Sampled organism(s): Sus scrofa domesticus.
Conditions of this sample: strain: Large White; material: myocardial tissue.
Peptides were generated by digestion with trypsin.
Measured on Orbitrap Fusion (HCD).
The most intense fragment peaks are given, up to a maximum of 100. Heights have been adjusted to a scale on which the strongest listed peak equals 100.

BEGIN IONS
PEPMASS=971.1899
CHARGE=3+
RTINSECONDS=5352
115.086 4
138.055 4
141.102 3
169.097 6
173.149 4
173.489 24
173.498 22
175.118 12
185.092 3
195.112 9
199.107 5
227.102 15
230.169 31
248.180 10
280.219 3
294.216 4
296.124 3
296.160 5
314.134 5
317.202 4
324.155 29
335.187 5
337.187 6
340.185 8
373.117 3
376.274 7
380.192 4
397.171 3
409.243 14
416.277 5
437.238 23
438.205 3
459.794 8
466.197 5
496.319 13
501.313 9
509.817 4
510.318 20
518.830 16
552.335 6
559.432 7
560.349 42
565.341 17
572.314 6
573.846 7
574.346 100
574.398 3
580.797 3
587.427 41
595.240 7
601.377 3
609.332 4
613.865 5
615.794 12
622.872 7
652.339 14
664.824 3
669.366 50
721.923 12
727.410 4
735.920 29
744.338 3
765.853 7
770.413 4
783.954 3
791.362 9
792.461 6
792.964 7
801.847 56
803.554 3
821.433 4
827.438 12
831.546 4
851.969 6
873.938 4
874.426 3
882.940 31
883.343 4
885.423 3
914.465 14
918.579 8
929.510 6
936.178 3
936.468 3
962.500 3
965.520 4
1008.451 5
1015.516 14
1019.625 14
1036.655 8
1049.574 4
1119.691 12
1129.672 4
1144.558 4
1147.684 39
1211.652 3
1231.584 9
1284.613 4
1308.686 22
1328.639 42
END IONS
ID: [TMT6plex]-K[TMT6plex]PFSTQPPELPSETSGTPPTQAR (confident)
Mods: a TMT 6/10/11-plex tag on the N-terminus and a TMT 6/10/11-plex tag on K1
Theoretical neutral mass: 2910.5493 Da
Error: -0.5 ppm
Matched intensity: 64%
Backbone bonds with an ion: 17 of 22
Observed mass: 2910.548 Da
Peak labels: 175.12 (y1), 185.09 (int PS), 195.11 (int PP), 199.11 (int TP), 227.10 (int PE), 230.17 (intact tag), 294.22 (b1 2+), 296.12 (int PSE-H2O), 296.16 (int TPP), 314.13 (int PSE), 324.16 (int PPE), 335.19 (y6 2+), 340.19 (int PEL), 416.28 (b3 2+), 437.24 (int PPEL), 459.79 (b4 2+), 501.31 (b5-H2O 2+), 510.32 (b5 2+), 559.43 (a1), 565.34 (b6-H2O 2+), 572.31 (y5), 574.35 (b6 2+), 587.43 (b1), 613.87 (b7-H2O 2+), 622.87 (b7 2+), 652.34 (y6-NH3), 664.82 (y13 2+), 669.37 (y6), 727.41 (b9-NH3 2+), 735.92 (b9 2+), 770.41 (y7), 783.95 (b10-NH3 2+), 792.46 (b10 2+), 792.96 (b10 2+ iso1), 803.55 (a3), 827.44 (y8), 831.55 (b3), 873.94 (y17-H2O 2+), 874.43 (y17-NH3 2+), 882.94 (y17 2+), 914.47 (y9), 918.58 (b4), 965.52 (p-NH3 3+), 1015.52 (y10), 1019.63 (b5), 1119.69 (a6), 1129.67 (b6-H2O), 1144.56 (y11), 1147.68 (b6), 1231.58 (y12), 1328.64 (y13)